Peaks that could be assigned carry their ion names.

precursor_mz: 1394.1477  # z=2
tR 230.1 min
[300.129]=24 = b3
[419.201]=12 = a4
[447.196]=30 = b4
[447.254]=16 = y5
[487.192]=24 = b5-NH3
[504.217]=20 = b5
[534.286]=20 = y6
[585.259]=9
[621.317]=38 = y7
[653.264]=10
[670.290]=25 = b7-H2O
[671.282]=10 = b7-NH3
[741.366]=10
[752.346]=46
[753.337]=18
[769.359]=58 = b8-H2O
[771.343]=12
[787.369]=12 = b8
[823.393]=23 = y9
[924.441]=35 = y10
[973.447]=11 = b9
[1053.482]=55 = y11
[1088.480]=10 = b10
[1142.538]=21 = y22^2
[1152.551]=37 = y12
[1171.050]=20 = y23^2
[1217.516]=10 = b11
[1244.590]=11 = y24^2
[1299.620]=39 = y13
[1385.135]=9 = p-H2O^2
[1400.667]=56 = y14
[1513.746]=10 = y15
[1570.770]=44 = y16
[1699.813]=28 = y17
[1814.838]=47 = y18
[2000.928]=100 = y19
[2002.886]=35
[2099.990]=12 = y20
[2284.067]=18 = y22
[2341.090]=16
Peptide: [Carbamidomethyl]-AGNFGPSVWDEGLTFVETAMSSGGSVK
Assignment confidence: very weak, 35%
Runners-up: none found

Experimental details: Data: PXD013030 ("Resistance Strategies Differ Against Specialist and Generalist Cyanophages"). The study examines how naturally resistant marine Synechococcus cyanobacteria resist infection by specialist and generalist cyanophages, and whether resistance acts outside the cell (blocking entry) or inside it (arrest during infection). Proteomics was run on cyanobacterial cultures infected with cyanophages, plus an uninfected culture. Conditions of this sample: organism: Synechococcus; treatment: cyanophage infection. The protease here was trypsin. Acquired on Q Exactive with HCD.